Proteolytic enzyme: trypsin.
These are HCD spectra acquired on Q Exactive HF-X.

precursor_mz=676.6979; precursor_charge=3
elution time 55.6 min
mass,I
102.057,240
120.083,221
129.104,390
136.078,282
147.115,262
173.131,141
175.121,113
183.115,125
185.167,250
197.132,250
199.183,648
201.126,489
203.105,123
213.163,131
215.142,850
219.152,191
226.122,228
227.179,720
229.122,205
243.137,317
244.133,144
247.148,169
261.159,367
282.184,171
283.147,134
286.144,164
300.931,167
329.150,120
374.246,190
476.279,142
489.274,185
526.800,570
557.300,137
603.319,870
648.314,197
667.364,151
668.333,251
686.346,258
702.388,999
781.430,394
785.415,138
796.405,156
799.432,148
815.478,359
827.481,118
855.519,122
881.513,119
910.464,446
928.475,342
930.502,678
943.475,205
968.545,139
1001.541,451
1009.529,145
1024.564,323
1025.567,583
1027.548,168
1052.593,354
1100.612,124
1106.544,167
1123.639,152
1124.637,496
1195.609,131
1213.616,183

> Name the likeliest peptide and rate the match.
  EIADKEIEVADLVNDLNK | 99%

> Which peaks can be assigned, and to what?
147.115 y1, 261.159 y2, 374.246 y3, 489.274 y4, 603.319 y5, 702.388 y6, 815.478 y7, 930.502 y8, 1001.541 y9, 1100.612 y10, 243.137 b2, 557.300 b5, 686.346 b6, 799.432 b7, 928.475 b8, 1027.548 b9, 1213.616 b11, 129.104 y1-H2O, 244.133 y2-NH3, 668.333 b6-H2O, 910.464 b8-H2O, 1009.529 b9-H2O, 1195.609 b11-H2O, 102.057 a1, 215.142 a2, 185.167 internal LV-CO, 201.126 internal EV-CO, 213.163 internal LV, 229.122 internal EV, 286.144 internal VAD, 329.150 internal VND

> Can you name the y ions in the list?
y1, y2, y3, y4, y5, y6, y7, y8, y9 and y10.

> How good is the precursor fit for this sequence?
Theoretical m/z = 676.6880, thus error = +14.6 ppm.